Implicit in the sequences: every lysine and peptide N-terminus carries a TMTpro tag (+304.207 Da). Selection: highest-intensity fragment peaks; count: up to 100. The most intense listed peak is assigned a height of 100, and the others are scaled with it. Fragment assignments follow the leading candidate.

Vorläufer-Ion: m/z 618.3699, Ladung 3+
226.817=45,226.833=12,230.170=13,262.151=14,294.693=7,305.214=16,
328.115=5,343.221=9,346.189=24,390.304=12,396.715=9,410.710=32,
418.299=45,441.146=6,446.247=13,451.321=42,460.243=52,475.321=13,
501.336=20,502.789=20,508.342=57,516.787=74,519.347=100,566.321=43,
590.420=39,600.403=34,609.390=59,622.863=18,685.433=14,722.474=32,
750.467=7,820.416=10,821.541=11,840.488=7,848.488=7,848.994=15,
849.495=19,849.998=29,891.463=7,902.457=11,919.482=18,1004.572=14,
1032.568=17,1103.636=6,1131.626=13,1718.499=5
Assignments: tag ion (305.214) | b3++ (346.189) | b4++ (410.710) | y1 (451.321) | b5++ (460.243) | y2 (508.342) | b6++ (516.787) | b7++ (566.321) | y3 (609.390) | b8++ (622.863) | y4 (722.474) | b4 (820.416) | y5 (821.541) | b5-NH3 (902.457) | b5 (919.482) | a6 (1004.572) | b6 (1032.568) | a7 (1103.636) | b7 (1131.626)
Call: RDDEVIVLTGK
Conf.: almost certain
Could also be: none close
Share of listed intensity explained: 51% | Observed mass: 1852.088 Da | Residues the ladder does not order: R1-D3

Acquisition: Protein cleavage by trypsin. Acquisition instrument: Orbitrap Fusion Lumos.